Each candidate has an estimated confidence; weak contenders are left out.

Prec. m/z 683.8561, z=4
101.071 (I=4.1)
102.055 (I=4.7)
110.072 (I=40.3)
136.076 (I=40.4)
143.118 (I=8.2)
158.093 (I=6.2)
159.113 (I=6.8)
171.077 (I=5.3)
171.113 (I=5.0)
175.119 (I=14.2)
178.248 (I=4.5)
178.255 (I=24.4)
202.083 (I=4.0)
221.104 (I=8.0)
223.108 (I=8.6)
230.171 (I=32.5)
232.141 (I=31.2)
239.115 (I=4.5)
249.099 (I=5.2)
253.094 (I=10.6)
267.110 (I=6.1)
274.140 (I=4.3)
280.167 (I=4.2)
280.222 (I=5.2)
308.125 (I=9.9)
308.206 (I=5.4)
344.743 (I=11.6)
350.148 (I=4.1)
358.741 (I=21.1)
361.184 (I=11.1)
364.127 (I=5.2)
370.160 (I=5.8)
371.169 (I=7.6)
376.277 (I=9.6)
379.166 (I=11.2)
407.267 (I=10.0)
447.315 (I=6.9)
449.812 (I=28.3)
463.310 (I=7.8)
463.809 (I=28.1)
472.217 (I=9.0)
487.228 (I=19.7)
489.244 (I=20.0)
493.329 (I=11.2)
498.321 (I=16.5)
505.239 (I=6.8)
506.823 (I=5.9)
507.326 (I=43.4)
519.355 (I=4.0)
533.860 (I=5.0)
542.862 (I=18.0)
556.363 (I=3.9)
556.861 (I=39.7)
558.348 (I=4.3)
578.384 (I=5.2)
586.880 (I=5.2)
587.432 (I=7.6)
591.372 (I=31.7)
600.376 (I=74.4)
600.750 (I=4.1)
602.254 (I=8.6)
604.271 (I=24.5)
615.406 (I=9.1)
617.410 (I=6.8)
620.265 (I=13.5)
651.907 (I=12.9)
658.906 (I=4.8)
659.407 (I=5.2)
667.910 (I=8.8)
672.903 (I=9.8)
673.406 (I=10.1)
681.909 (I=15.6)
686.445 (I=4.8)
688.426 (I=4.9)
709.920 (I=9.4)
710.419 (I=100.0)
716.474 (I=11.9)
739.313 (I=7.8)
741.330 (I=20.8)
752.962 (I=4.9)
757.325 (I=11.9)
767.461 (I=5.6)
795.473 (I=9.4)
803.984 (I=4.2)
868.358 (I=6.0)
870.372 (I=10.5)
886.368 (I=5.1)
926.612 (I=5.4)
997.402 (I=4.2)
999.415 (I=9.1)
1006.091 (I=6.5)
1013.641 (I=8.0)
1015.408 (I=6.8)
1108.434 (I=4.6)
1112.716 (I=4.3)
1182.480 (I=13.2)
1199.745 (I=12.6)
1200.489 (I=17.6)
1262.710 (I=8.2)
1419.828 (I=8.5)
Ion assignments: 101.071 (immonium Q), 102.055 (immonium E), 110.072 (immonium H), 136.076 (immonium Y), 143.118 (int. GI-CO), 158.093 (y1-NH3+), 171.113 (int. GI), 175.119 (y1+), 230.171 (whole tag), 232.141 (y2+), 274.140 (int. SVS), 308.125 (int. SYG), 358.741 (b2++), 361.184 (y3+), 370.160 (y6-H2O++), 379.166 (y6++), 407.267 (b3++), 463.809 (b4++), 472.217 (y4-NH3+), 489.244 (y4+), 498.321 (b5-H2O++), 507.326 (b5++), 556.861 (b6++), 587.432 (b1+), 591.372 (b7-H2O++), 600.376 (b7++), 600.750 (y10++), 604.271 (y5+), 672.903 (b8-H2O++), 673.406 (b8-H2O++ iso1), 681.909 (b8++), 710.419 (b9++), 716.474 (b2+), 739.313 (y6-H2O+), 757.325 (y6+), 795.473 (b11++), 868.358 (y7-H2O+), 886.368 (y7+), 926.612 (b4+), 997.402 (y8-H2O+), 1013.641 (b5+), 1015.408 (y8+), 1112.716 (b6+), 1182.480 (y10-H2O+), 1199.745 (b7+), 1200.489 (y10+), 1419.828 (b9+)
Likeliest peptide: (+229.16)-K(+229.16)EPLSVSYGIGQEEH(+15.99)DQEGR
Estimated probability: 0.70
Alternatives: n/a
Neutral mass: 2731.395 Da

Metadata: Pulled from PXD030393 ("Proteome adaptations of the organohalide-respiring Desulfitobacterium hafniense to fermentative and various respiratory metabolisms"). The analysed material came from Desulfitobacterium hafniense DCB-2. The sample: strain: DCB-2; material: cells; extract: OFF-Gel peptide fraction; fraction: 02. Proteins were subjected to digestion with trypsin. Fragmentation by HCD; spectra measured on Orbitrap Fusion Lumos.